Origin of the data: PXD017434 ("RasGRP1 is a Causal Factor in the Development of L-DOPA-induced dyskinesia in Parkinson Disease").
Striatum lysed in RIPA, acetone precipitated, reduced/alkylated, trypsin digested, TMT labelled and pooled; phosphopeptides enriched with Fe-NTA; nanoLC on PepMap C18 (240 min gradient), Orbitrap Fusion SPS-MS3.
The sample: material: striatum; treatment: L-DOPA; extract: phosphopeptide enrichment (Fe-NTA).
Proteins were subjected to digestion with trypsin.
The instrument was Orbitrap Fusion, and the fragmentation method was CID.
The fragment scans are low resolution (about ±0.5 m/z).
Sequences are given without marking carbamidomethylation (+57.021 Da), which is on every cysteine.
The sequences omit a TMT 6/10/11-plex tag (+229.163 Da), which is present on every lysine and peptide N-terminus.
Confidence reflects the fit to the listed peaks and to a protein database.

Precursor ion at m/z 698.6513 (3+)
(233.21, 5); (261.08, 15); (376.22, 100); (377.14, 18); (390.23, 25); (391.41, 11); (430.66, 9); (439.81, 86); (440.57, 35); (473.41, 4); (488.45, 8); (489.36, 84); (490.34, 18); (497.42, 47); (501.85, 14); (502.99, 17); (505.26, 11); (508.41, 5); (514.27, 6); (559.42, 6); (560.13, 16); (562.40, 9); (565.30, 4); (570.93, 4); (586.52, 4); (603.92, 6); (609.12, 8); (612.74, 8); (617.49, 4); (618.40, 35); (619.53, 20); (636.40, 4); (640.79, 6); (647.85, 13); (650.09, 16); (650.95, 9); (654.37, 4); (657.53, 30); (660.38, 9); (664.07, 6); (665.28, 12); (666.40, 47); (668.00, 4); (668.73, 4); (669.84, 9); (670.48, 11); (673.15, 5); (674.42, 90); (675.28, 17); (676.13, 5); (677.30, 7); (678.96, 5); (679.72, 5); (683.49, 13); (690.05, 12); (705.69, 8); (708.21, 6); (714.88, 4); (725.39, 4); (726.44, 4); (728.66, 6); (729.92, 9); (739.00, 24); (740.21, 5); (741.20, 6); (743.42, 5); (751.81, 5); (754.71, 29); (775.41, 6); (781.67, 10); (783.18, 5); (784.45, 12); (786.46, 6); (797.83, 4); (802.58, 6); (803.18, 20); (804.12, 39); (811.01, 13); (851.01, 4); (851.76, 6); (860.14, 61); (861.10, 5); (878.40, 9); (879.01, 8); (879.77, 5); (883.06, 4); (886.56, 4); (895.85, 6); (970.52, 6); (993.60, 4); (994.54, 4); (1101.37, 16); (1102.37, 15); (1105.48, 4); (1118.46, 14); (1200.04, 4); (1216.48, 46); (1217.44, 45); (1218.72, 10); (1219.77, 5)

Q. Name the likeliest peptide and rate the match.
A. AEEDS[Phospho]MEDPYELK
How sure: 0.99

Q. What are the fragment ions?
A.
376.22 y1
377.14 y1+i
439.81 y5(2+)
489.36 y2
490.34 y2+i
497.42 y6(2+)
559.42 b3
618.40 y3
657.53 b9(2+)
666.40 precursor-H3PO4(3+)
674.42 b4
675.28 b4+i
690.05 b10-H3PO4(2+)
729.92 b10-H2O(2+)
739.00 b10(2+)
743.42 b5-H3PO4
803.18 b11(2+)
811.01 b12-H3PO4(2+)
860.14 b12(2+)
878.40 y5
993.60 y6
1101.37 b7
1118.46 b8-H3PO4
1216.48 b8